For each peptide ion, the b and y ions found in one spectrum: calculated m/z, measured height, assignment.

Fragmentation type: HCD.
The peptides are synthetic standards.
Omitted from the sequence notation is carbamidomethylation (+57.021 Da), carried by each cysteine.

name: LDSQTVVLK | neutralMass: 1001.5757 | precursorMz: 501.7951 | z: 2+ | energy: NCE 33
MZ,rel. int.,label
147.113,430,y1
229.118,760,b2
260.197,460,y2
316.150,50,b3
359.265,480,y3
387.740,30,y7++
444.209,20,b4
458.334,170,y4
545.257,20,b5
559.381,500,y5
644.325,30,b6
687.440,150,y6
743.393,30,b7
774.472,1000,y7
889.499,840,y8

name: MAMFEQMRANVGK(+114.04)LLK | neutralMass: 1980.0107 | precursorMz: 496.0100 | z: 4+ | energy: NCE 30
MZ,rel. int.,label
147.113,210,y1
203.085,460,b2
260.197,170,y2
308.213,30,y4++
334.125,100,b3
336.724,10,y5++
373.281,110,y3
386.258,20,y6++
481.194,30,b4
548.740,20,b9++
549.971,70,y13+++
556.849,70,y9++
593.652,60,y14+++
605.762,60,b10++
610.236,20,b5
615.419,140,y4
617.331,10,y15+++
622.369,220,y10++
672.440,250,y5
686.398,430,y11++
750.919,760,y12++
771.509,30,y6
824.454,1000,y13++
889.974,40,y14++
956.589,10,y8

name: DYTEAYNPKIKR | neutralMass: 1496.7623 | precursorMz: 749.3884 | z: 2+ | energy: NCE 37
MZ,rel. int.,label
175.119,460,y1
279.098,530,b2
303.214,180,y2
378.248,70,y6++
380.145,250,b3
416.298,160,y3
459.780,50,y7++
495.298,150,y8++
509.188,70,b4
544.393,80,y4
559.819,60,y9++
580.225,90,b5
610.343,100,y10++
641.446,1000,y5
691.875,20,y11++
743.288,10,b6
755.489,630,y6
918.552,720,y7
989.589,690,y8
1118.632,420,y9
1219.679,290,y10

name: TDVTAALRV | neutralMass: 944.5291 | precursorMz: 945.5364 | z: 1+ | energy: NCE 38
MZ,rel. int.,label
217.082,905,b2
316.150,874,b3
417.198,568,b4
488.235,463,b5
529.346,211,y5
559.272,432,b6
630.393,1000,y6
729.462,558,y7
828.457,316,b8

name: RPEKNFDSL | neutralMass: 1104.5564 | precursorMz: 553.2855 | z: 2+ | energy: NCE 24
MZ,rel. int.,label
132.102,30,y1
219.134,210,y2
254.161,70,b2
334.161,50,y3
383.204,70,b3
386.709,100,b6++
426.709,30,y7++
444.222,1000,b7++
481.229,40,y4
487.738,550,b8++
511.299,90,b4
595.272,30,y5
625.342,90,b5
723.367,30,y6
772.410,160,b6
852.410,30,y7
887.437,220,b7
949.463,50,y8

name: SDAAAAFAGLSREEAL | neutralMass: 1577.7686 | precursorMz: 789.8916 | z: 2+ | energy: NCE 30
MZ,rel. int.,label
132.102,120,y1
203.066,260,b2
203.139,150,y2
274.103,950,b3
345.140,600,b4
416.178,550,b5
461.224,10,y4
487.215,410,b6
617.325,150,y5
634.283,160,b7
704.357,380,y6
762.342,30,b9
817.441,160,y7
874.463,1000,y8
945.500,900,y9
1092.568,900,y10
1118.559,50,b12
1163.605,640,y11
1234.643,320,y12
1247.601,60,b13
1305.680,60,y13
1376.644,90,b14

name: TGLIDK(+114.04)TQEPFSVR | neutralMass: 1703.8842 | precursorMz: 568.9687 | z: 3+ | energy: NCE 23
MZ,rel. int.,label
159.076,100,b2
175.119,30,y1
272.160,310,b3
274.187,30,y2
303.174,470,y5++
361.219,80,y3
385.245,100,b4
431.725,40,y7++
482.248,30,y8++
486.261,70,b8++
500.271,70,b5
508.288,80,y4
550.783,230,b9++
603.317,100,y9++
605.341,1000,y5
660.831,400,y10++
717.373,510,y11++
734.383,220,y6
742.409,80,b6
773.915,150,y12++
802.426,140,y13++
843.457,50,b7
862.442,60,y7
963.489,50,y8
971.516,70,b8
1100.558,150,b9